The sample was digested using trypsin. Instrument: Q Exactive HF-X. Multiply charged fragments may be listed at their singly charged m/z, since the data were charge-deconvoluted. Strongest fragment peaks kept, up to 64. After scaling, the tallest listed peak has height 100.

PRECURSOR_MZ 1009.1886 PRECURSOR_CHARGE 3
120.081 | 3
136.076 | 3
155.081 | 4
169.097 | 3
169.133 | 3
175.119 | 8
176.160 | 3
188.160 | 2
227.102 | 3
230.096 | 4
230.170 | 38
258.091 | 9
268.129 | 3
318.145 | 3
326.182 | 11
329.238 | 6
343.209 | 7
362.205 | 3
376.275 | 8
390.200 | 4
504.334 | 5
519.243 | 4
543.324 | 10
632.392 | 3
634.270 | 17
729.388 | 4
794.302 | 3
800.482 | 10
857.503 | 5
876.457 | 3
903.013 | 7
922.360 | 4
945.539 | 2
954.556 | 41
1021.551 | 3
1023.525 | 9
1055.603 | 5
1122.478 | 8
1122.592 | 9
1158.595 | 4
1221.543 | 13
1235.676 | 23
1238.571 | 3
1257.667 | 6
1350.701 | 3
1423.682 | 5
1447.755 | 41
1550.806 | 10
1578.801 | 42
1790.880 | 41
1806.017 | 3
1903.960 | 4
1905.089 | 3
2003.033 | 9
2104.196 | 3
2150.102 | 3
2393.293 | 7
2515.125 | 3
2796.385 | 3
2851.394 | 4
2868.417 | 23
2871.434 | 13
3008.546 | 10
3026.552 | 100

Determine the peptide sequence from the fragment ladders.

The neutral mass is 3024.544 Da for the 3+ precursor at m/z 1009.1886.

y ladder (C-terminus first), start = water + proton (19.018):
y1 175.119: +156.101 = R
y3 343.209: +168.090 = a gap that fits A + P (order open)
y5 543.324: +200.115 = a gap that fits L/I + S, or T + V (order open)
y? 729.388: +186.064 = a gap that fits W, or A + D, or E + G (order open)
y? 876.457: +147.069 = F
y? 1023.525: +147.068 = F
y? 1122.592: +99.067 = V
y? 1235.676: +113.084 = L/I
y? 1350.701: +115.025 = D
y? 1447.755: +97.054 = P
y? 2104.196: +656.441 = an unread stretch
Subtract the last y ion from the whole peptide (MH+): 921.36 = an unread stretch

In the b series, reading runs from the N-terminus and begins at a proton (1.007):
b1 390.200: +389.193 = C(+57.02) with the terminal +229.16
b2 519.243: +129.043 = E
b3 634.270: +115.027 = D
b4 794.302: +160.032 = C(+57.02)
b5 922.360: +128.058 = Q
b7 1122.478: +200.118 = a gap that fits L/I + S, or T + V (order open)
b8 1221.543: +99.065 = V
b9 1578.801: +357.258 = K(+229.16)
b11 1790.880: +212.079 = a gap that fits D + P (order open)
b12 1903.960: +113.080 = L/I
b13 2003.033: +99.073 = V
b14 2150.102: +147.069 = F

From these steps alone: (+229.16)-C(+57.02)EDC(+57.02)Q<gap 200.118>VK(+229.16)PDLVFF<gap 186.064><gap 200.115><gap 168.090>R. Read L as L or I.

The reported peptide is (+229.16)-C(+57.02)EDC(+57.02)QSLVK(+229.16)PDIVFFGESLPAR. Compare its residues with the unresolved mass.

- SL: calculated 200.116, observed 200.118
- GE: calculated 186.064, observed 186.064
- SL: calculated 200.116, observed 200.115
- PA: calculated 168.090, observed 168.090
Peptide mass: 3024.545 Da (calculated).

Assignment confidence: 0.99
Fragment matches: 175.119 -> y1 | 343.209 -> y3 | 543.324 -> y5 | 729.388 -> y7 | 876.457 -> y8 | 1023.525 -> y9 | 1122.592 -> y10 | 1235.676 -> y11 | 1350.701 -> y12 | 1447.755 -> y13 | 903.013 -> y14++ | 2104.196 -> y17 | 390.200 -> b1 | 519.243 -> b2 | 634.270 -> b3 | 794.302 -> b4 | 922.360 -> b5 | 1122.478 -> b7 | 1221.543 -> b8 | 1578.801 -> b9 | 1790.880 -> b11 | 1903.960 -> b12 | 2003.033 -> b13 | 2150.102 -> b14 | 326.182 -> y3-NH3 | 362.205 -> a1 | 1550.806 -> a9 | 169.097 -> PA internal | 120.081 -> imm. F | 230.170 -> intact tag